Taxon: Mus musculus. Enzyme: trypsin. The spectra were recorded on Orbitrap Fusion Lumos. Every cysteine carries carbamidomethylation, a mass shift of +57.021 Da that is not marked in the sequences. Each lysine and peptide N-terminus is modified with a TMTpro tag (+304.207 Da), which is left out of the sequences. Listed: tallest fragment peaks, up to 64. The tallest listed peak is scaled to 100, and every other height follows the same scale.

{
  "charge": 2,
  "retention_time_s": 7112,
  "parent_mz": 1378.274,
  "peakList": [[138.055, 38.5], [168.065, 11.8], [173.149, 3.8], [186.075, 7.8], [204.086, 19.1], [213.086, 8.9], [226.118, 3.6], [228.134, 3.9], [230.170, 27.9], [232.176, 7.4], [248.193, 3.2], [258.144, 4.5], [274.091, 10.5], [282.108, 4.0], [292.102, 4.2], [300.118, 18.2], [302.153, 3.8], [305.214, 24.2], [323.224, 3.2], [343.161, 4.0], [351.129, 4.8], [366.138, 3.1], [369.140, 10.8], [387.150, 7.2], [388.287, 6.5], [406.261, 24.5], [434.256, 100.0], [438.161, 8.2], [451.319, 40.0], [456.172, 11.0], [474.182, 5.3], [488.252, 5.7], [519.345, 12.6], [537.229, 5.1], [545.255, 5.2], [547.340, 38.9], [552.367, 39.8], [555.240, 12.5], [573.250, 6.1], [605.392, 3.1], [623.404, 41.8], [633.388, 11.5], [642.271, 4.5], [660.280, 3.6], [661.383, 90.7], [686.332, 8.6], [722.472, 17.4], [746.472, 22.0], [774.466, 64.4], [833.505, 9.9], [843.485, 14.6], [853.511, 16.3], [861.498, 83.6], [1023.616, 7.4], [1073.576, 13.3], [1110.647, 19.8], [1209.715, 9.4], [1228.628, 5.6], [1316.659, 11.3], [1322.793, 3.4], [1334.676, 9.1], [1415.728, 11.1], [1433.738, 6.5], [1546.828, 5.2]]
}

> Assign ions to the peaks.
451.319 y1 +K
552.367 y2 +T
623.404 y3 +A
722.472 y4 +V
853.511 y5 +M
1023.616 y7 +GL
1110.647 y8 +S
1209.715 y9 +V
1322.793 y10 +I
434.256 b1 +E
547.340 b2 +I
661.383 b3 +N
774.466 b4 +L
861.498 b5 +S
1073.576 b7 +PD
1334.676 b10 +SSS
1433.738 b11 +V
1546.828 b12 +I
605.392 y3-H2O
843.485 b5-H2O
1316.659 b10-H2O
1415.728 b11-H2O
406.261 a1
519.345 a2
633.388 a3
746.472 a4
833.505 a5
213.086 internal PD
228.134 internal IN
258.144 internal SGL
282.108 internal SPD-H2O
300.118 internal SPD
302.153 internal GLM
387.150 internal SPDS
474.182 internal PDSSS
573.250 internal PDSSSV
305.214 whole tag

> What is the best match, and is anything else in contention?
1. EINLSPDSSSVIVSGLMVATK (99%)

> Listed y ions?
y1, y2, y3, y4, y5, y7, y8, y9 and y10.

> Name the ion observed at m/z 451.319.
Peak m/z 451.319 -> y1: the last residue (K), charge 1+.

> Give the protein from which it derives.
Fibronectin (Fn1, P11276), residues 1857 to 1877.